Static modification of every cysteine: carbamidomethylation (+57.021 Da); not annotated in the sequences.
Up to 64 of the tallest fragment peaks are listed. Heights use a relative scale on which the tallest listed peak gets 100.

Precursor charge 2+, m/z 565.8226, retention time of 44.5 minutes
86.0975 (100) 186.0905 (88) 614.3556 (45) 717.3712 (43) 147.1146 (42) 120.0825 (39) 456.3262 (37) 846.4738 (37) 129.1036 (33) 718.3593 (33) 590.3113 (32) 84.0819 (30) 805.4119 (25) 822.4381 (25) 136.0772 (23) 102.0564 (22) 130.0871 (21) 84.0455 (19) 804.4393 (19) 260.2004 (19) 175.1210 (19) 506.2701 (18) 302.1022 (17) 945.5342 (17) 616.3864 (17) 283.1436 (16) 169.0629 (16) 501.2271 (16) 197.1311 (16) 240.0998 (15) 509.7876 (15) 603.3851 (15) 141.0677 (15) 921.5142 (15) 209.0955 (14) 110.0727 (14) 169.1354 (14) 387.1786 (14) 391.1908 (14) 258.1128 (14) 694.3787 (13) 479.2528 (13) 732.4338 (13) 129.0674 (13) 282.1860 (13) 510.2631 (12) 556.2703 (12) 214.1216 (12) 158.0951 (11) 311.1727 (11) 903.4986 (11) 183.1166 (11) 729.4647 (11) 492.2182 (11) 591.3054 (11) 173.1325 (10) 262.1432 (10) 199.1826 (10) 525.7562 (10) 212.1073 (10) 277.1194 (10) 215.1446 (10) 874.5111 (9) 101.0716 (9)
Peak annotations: {"84.0455": "imm. E-H2O", "84.0819": "imm. K-NH3", "86.0975": "imm. L/I", "102.0564": "imm. E", "120.0825": "imm. F", "129.1036": "y1-H2O", "130.0871": "y1-NH3", "147.1146": "y1", "158.0951": "a2", "169.0629": "b2-NH3", "186.0905": "b2", "260.2004": "y2", "456.3262": "y4", "603.3851": "y5", "732.4338": "y6", "846.4738": "y7", "945.5342": "y8"}
Proposed sequence: ANVNEFPVLK
How sure: firm, 99%
Mods: none; Mass error: +15.5 ppm; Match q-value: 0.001; From protein: Exportin-2 (CSE1L, P55060); Cleavage: one end was not made by the enzyme; Order not shown by the fragments: A1-N2, P7-V8

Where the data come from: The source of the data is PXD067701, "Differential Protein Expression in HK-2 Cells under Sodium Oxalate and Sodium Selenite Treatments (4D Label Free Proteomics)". Sampled organism(s): Homo sapiens. The protease used was trypsin. Note that the data were acquired on Q Exactive with HCD fragmentation.